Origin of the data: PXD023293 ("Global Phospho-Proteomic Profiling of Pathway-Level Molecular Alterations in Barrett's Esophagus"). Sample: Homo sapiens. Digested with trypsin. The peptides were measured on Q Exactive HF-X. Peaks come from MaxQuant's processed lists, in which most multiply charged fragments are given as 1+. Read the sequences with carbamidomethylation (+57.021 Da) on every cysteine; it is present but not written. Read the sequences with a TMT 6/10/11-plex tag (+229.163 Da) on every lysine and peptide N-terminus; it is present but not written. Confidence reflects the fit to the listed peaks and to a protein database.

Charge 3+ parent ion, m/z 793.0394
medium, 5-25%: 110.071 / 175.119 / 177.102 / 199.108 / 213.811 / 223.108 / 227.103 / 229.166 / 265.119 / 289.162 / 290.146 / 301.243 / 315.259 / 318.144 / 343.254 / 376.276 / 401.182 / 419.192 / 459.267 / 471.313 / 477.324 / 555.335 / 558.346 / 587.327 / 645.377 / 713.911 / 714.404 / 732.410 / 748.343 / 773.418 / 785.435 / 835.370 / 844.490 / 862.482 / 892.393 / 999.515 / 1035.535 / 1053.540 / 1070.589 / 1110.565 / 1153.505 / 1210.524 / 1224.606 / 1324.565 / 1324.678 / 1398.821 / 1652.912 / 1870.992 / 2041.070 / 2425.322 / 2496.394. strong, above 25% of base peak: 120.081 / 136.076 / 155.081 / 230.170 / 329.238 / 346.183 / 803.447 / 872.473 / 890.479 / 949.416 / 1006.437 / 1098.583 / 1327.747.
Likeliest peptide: LQSSSASYGGGFGGGSCQ[Deamidated]LGGGR [almost certain]
Calculated mass: 2376.0967 Da
Precursor error: -0.1 ppm
Bonds covered: 20 of 22
Organism: Homo sapiens
Annotation:
120.08  immonium F
136.08  immonium Y
175.12  y1
230.17  whole tag
289.16  y3
315.26  a1
343.25  b1
346.18  y4
459.27  y5
471.31  b2
558.35  b3
645.38  b4
714.40  b5-H2O
732.41  b5
748.34  y7
785.44  b6-H2O
803.45  b6
835.37  y8
862.48  a7
872.47  b7-H2O
890.48  b7
892.39  y9
949.42  y10
1006.44  y11
1035.54  b8-H2O
1053.54  b8
1110.57  b9
1153.51  y12
1210.52  y13
1224.61  b11
1324.57  y15